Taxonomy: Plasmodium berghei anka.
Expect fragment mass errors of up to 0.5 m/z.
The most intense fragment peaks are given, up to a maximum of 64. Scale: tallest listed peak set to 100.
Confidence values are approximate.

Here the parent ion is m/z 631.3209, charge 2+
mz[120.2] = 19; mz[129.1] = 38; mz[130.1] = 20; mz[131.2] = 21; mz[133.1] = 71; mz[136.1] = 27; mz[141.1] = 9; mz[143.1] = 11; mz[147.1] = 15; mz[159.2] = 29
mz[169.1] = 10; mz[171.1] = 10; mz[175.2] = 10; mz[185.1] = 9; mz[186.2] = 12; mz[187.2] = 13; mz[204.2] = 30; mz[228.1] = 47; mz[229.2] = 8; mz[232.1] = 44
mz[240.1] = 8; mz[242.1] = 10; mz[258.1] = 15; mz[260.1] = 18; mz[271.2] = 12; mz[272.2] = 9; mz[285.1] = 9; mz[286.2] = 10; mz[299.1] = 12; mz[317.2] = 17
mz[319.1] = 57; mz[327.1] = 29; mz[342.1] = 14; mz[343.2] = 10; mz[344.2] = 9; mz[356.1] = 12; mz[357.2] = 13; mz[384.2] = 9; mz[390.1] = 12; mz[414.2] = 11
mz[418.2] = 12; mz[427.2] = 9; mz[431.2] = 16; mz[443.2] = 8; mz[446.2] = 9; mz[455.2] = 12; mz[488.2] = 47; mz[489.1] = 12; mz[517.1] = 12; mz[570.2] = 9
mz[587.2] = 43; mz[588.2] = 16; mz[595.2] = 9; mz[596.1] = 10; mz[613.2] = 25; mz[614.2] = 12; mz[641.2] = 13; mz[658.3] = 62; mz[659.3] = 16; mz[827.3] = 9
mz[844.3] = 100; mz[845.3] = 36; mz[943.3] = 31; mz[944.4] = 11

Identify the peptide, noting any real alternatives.
SAC(cam)VWAVGNIGK
ID confidence: very high

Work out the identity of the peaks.
y1-H2O	129.1
a2	131.2
b2-H2O	141.1
y1	147.1
y2	204.2
y3-H2O	299.1
y3	317.2
b3	319.1
a4	390.1
b4	418.2
y4	431.2
y5	488.2
y5 isotope	489.1
y6	587.2
y6 isotope	588.2
y7	658.3
y7 isotope	659.3
y8	844.3
y8 isotope	845.3
y9	943.3
y9 isotope	944.4

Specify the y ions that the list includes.
y1, y2, y3, y4, y5, y6, y7, y8 and y9.

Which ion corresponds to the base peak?
The peak at m/z 844.3 is y8: the last 8 residues (WAVGNIGK), charge 1+.